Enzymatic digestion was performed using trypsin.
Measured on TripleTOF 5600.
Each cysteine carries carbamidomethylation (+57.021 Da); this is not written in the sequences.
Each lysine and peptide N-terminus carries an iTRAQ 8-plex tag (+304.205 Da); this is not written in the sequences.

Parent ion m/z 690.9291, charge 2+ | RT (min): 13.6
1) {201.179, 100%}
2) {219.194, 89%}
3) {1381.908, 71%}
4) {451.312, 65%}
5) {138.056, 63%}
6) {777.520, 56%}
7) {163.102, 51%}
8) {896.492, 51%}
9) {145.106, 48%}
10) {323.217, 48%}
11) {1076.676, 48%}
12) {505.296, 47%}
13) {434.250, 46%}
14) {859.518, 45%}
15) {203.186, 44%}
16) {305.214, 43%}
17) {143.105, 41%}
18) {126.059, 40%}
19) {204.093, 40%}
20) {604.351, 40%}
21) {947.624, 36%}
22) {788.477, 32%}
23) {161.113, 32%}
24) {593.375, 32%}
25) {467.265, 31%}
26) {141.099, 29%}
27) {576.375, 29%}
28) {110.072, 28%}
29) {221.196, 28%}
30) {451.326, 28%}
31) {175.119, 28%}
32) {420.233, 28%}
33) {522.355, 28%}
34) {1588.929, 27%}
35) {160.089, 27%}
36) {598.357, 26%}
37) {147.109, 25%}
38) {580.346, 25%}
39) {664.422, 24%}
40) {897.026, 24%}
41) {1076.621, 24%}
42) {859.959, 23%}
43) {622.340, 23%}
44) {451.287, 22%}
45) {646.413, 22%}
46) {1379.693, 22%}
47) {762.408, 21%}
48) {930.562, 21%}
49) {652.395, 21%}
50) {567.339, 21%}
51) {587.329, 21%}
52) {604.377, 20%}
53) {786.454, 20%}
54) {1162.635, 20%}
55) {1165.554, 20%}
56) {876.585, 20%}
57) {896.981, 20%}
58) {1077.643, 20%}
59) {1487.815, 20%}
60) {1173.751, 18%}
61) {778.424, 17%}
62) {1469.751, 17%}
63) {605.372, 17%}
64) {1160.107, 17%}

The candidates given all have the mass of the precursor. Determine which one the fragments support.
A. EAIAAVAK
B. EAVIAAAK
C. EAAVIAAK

B, EAVIAAAK. b and y ions matched in the spectrum: 8 for A, 12 for B and 9 for C.

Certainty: firm
Annotated peaks:
whole tag	305.214
b1	434.250
y1	451.312
b2	505.296
y2	522.355
a3	576.375
b3	604.351
y4	664.422
y5	777.520
b5	788.477
b6	859.518
y6	876.585
b7	930.562
y7	947.624